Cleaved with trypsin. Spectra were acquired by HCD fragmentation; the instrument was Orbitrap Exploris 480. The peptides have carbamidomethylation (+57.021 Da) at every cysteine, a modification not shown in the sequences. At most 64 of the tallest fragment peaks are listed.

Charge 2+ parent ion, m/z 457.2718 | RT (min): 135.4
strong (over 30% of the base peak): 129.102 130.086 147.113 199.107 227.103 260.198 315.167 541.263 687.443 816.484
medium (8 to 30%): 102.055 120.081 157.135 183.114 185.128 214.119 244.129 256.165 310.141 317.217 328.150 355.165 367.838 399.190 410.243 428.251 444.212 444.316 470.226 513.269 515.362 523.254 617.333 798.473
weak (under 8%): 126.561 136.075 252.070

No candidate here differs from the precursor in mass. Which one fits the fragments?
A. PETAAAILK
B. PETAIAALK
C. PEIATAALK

A - PETAAAILK. Tally of matched b and y ions: 11 for A, 8 for B and 5 for C.

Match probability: 0.99
Annotated peaks: 199.107 a2 | 147.113 y1 | 129.102 y1-H2O | 227.103 b2 | 687.443 y7 | 260.198 y2 | 315.167 internal TAAA | 816.484 y8 | 130.086 y1-NH3 | 541.263 b6 | 523.254 b6-H2O | 244.129 internal TAA | 328.150 b3 | 214.119 internal AAA | 102.055 Imm-E | 513.269 a6 | 444.316 y4 | 470.226 b5 | 256.165 internal AAI | 798.473 y8-H2O | 399.190 b4 | 310.141 b3-H2O | 515.362 y5 | 185.128 internal AI | 157.135 internal AI-CO